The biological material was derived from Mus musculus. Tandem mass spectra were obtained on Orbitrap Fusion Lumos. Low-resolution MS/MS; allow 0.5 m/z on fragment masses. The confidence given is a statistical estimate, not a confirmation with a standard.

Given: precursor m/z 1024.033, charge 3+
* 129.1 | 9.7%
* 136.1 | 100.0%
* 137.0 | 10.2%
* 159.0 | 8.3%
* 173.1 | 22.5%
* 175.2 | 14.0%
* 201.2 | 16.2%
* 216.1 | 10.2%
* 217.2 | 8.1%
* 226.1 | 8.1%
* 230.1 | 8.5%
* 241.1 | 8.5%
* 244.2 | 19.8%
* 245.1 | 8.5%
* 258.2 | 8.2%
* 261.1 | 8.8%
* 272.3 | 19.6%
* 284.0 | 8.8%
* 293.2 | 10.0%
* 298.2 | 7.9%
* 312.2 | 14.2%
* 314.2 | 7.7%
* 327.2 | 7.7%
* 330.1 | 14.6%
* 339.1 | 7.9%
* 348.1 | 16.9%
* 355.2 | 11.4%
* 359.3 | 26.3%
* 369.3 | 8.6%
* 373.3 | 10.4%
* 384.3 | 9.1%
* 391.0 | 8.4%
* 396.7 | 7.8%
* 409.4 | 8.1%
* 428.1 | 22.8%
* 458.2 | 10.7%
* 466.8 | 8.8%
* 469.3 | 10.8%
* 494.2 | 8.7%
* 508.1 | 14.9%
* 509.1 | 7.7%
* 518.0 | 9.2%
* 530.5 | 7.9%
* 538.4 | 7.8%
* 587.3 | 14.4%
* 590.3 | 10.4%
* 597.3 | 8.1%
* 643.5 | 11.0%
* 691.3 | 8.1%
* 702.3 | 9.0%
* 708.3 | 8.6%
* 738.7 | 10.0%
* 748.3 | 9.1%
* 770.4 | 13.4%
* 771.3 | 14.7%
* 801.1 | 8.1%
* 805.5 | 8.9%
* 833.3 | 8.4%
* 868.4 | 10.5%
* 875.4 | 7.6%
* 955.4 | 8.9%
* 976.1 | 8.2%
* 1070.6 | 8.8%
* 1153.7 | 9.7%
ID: no confident match
Measured neutral mass: 3069.077 Da